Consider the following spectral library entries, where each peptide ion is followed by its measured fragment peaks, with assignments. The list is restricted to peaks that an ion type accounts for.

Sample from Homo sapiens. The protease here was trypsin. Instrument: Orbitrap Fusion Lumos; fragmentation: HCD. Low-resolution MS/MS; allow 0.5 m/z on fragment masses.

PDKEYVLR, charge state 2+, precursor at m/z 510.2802
136.10|143 "Y immonium" / 157.09|87 "y1-H2O+" / 175.10|400 "y1+" / 185.12|322 "a2+" / 213.13|375 "b2+" / 271.18|84 "y2-NH3+" / 288.22|171 "y2+" / 323.21|69 "b3-H2O+"
341.16|166 "b3+" / 370.16|61 "y3-NH3+" / 387.24|240 "y3+" / 404.40|511 "y6++" / 461.83|394 "y7++" / 470.23|202 "b4+" / 471.28|57 "b4+ iso1" / 501.43|305 "prec-H2O++"
550.33|914 "y4+" / 551.28|259 "y4+ iso1" / 633.33|63 "b5+" / 661.33|85 "y5-H2O+" / 679.40|999 "y5+" / 680.35|370 "y5+ iso1" / 732.33|65 "b6+" / 807.46|787 "y6+"
808.44|320 "y6+ iso1" / 905.49|54 "y7-NH3+" / 922.46|860 "y7+" / 923.44|440 "y7+ iso1"
Chance of being right: 0.99

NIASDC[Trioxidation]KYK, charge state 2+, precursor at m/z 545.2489
129.08|307 "y1-H2O+" / 147.11|219 "y1+" / 200.17|999 "a2+" / 228.12|215 "b2+" / 299.17|77 "b3+" / 310.14|211 "y2+" / 438.27|90 "y3+" / 536.08|159 "prec-H2O++"
589.27|119 "y4+" / 704.24|74 "y5+" / 705.32|38 "y5+ iso1" / 791.31|188 "y6+" / 792.33|53 "y6+ iso1" / 862.34|486 "y7+" / 863.32|228 "y7+ iso1"
Chance of being right: 0.90